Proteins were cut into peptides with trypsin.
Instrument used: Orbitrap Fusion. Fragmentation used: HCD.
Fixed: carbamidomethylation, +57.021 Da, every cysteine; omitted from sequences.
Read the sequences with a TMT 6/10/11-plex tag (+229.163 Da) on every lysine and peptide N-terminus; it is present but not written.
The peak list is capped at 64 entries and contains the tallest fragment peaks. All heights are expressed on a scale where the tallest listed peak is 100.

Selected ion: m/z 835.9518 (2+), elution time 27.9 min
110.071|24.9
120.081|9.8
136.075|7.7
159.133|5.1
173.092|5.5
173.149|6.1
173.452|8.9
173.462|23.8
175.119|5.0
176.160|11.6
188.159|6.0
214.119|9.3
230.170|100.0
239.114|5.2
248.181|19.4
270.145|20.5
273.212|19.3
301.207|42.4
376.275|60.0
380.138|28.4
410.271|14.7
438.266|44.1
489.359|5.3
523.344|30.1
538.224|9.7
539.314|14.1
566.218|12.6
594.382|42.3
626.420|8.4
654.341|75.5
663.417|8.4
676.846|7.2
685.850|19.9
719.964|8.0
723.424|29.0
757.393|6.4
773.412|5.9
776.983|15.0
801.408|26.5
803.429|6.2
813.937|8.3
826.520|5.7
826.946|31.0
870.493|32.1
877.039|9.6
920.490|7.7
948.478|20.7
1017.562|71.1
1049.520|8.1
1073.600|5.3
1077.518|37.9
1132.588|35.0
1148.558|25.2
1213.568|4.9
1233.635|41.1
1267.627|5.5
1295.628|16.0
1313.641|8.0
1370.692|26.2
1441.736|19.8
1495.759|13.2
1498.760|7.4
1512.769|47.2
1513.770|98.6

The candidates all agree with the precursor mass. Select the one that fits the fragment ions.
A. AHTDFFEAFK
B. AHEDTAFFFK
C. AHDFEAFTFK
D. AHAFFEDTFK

(A)
Per candidate, the matched b and y ions number 19 for A, 9 for B, 9 for C and 10 for D.

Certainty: secure
Explained peaks:
m/z 376.275: y1
m/z 523.344: y2
m/z 594.382: y3
m/z 723.424: y4
m/z 870.493: y5
m/z 1017.562: y6
m/z 1132.588: y7
m/z 1233.635: y8
m/z 1370.692: y9
m/z 685.850: y9^2
m/z 301.207: b1
m/z 438.266: b2
m/z 539.314: b3
m/z 654.341: b4
m/z 801.408: b5
m/z 948.478: b6
m/z 1077.518: b7
m/z 1148.558: b8
m/z 1295.628: b9
m/z 676.846: y9-H2O^2
m/z 273.212: a1
m/z 410.271: a2
m/z 773.412: a5
m/z 1049.520: a7
m/z 1267.627: a9
m/z 826.946: parent-H2O^2
m/z 239.114: internal HT
m/z 110.071: imm(H)
m/z 120.081: imm(F)
m/z 230.170: tag ion